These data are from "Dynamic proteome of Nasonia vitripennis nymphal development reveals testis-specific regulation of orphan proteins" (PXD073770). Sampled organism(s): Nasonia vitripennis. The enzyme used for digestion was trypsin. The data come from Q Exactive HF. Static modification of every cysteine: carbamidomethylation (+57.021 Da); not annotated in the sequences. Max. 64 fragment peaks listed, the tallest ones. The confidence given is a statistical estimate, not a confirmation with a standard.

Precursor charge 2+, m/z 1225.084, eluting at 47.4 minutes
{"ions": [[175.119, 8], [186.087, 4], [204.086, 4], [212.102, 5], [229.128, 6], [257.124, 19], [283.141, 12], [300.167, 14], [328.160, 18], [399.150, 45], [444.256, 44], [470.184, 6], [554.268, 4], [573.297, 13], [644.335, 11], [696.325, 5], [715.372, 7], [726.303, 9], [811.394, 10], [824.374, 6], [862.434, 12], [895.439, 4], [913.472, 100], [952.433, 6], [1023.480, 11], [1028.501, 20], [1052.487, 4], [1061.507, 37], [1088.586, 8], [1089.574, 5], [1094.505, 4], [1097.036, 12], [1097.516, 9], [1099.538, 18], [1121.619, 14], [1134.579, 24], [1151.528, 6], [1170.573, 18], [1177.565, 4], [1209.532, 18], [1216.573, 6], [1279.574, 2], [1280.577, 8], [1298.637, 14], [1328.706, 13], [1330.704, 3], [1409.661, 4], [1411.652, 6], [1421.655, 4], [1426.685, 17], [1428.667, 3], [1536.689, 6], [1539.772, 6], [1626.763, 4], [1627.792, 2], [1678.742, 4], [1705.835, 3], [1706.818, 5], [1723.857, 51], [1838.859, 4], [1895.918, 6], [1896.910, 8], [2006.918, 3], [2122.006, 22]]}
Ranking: {"GGAAAPEGDPSLQQAADPTAAEPATR": 0.99}
Mods: none
Elemental formula: C101H161N31O40
Calculated monoisotopic mass: 2448.1517 Da
Explained intensity: 74%
Cleavages seen: 17 of 25
Protein match: BSD domain-containing protein (100121657, A0A7M7Q613)
Taxon: Nasonia vitripennis
Neutral mass: 2448.153 Da
Order taken from the database: G1-A3, P6-E7, G8-D9, P10-S11, P18-T19, P23-T25
Peak assignments: 913.472 y9, 1723.857 y17, 399.150 internal PEGD, 444.256 y4, 1061.507 y21++, 2122.006 y21, 1028.501 y10, 257.124 b4, 1099.538 y11, 1170.573 y12, 328.160 b5, 1426.685 y14, 1298.637 y13, 300.167 a5, 573.297 y5, 862.434 y17++, 644.335 y6, 1023.480 b12, 726.303 b9, 1896.910 y19 M+1, 175.119 y1, 715.372 y7, 1216.573 precursor-NH3++, 1539.772 y15, 1895.918 y19, 1536.689 b17, 1151.528 b13, 229.128 a4, 1706.818 y17-NH3, 186.087 b3, 1409.661 y14-NH3, 1052.487 y21-H2O++, 1421.655 b16, 2006.918 y20-H2O, 1705.835 y17-H2O, 1279.574 b14